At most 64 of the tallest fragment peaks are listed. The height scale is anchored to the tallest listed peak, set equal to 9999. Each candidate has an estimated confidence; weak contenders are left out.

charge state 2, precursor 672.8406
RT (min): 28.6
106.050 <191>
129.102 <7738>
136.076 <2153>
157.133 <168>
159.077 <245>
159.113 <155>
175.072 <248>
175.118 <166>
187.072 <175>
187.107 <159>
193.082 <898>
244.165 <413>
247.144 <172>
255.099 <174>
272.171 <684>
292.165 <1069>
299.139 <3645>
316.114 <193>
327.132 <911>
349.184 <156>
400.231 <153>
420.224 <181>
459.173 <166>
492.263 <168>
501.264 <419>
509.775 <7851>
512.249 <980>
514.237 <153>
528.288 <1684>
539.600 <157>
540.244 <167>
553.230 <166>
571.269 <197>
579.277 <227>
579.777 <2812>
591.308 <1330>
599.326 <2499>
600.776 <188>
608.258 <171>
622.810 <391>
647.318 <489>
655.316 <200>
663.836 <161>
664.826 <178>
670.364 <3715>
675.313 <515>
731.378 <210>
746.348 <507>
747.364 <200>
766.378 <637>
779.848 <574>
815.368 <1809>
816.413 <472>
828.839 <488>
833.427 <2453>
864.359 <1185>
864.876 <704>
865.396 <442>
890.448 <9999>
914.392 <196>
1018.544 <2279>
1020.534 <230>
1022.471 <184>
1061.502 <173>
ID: YYKGYAAGAQPR
Estimated confidence: secure
Modified residues: none
Theoretical neutral mass: 1343.6622 Da
Error: +3.3 ppm
Explained intensity: 65%
Protein match: E3 ubiquitin-protein ligase RBBP6 (RBBP6, Q7Z6E9)
Precursor neutral mass: 1343.667 Da
Peak labels:
| m/z | ion |
|---|---|
| 136.076 | Y immonium |
| 175.118 | y1 |
| 272.171 | y2 |
| 292.165 | int(YK) |
| 299.139 | a2 |
| 327.132 | b2 |
| 349.184 | int(YKG) |
| 400.231 | y3 |
| 420.224 | int(KGYA) |
| 501.264 | y10-NH3++ |
| 509.775 | y10++ |
| 512.249 | b4 |
| 528.288 | y5 |
| 591.308 | y11++ |
| 599.326 | y6 |
| 647.318 | a5 |
| 663.836 | parent-H2O++ |
| 670.364 | y7 |
| 675.313 | b5 |
| 746.348 | b6 |
| 833.427 | y8 |
| 890.448 | y9 |
| 1018.544 | y10 |

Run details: The sample material stems from Homo sapiens. Recorded for this sample: strain: HEK293T; material: cells. The protein sample was treated with trypsin for digestion. Fragmented using HCD.